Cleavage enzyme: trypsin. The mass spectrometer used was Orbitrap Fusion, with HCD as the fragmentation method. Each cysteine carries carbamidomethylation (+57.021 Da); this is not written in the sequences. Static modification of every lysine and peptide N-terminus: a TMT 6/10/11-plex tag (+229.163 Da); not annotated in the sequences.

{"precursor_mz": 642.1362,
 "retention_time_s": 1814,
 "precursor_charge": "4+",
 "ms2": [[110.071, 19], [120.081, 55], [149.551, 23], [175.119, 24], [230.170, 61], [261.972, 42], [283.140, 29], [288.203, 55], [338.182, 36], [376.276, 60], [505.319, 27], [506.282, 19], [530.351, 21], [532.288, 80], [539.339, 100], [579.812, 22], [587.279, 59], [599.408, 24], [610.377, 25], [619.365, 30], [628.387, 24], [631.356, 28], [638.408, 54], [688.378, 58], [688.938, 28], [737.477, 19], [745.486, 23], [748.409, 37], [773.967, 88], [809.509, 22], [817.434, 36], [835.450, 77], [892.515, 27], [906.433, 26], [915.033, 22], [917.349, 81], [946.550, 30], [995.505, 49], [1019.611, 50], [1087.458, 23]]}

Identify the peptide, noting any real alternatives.
EFIESLQLKPGQVVYK - 99%

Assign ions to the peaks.
376.276 is y1, 539.339 is y2, 638.408 is y3, 737.477 is y4, 1019.611 is y7, 688.938 is y8^2+, 745.486 is y9^2+, 809.509 is y10^2+, 506.282 is b2, 619.365 is b3, 748.409 is b4, 773.967 is b9^2+, 915.033 is b12^2+, 817.434 is b5-H2O, 283.140 is int. PGQ, 599.408 is int. QLK, 120.081 is imm(F), 230.170 is tag ion